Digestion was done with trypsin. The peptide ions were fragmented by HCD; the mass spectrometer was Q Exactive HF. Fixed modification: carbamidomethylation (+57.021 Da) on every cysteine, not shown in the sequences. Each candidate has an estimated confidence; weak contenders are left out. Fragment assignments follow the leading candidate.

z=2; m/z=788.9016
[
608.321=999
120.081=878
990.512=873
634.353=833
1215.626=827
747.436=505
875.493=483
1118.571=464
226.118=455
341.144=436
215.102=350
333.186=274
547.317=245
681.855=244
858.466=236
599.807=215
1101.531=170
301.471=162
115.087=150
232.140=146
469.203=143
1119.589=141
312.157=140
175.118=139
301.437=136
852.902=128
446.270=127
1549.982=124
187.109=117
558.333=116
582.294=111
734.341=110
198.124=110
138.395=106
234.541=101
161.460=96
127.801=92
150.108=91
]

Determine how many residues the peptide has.
14 amino acid residues.

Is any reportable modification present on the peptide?
No modification to report.

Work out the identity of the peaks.
y1 +R (175.118), y2 +G (232.140), y3 +T (333.186), y4 +L (446.270), y5 +T (547.317), y6 +S (634.353), y7 +L (747.436), y8 +Q (875.493), y9 +D (990.512), y10 +Q (1118.571), y11 +P (1215.626), y11^2 (608.321), y12^2 +F (681.855), b2 +VD (215.102), y8-NH3 (858.466), y11-NH3^2 (599.807), a2 (187.109), internal PQ-CO (198.124), internal PQ (226.118), internal PQD (341.144), internal PQDQ (469.203), imm. F (120.081)

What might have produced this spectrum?
#1 VDFPQDQLSTLTGR, 99%

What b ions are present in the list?
b2.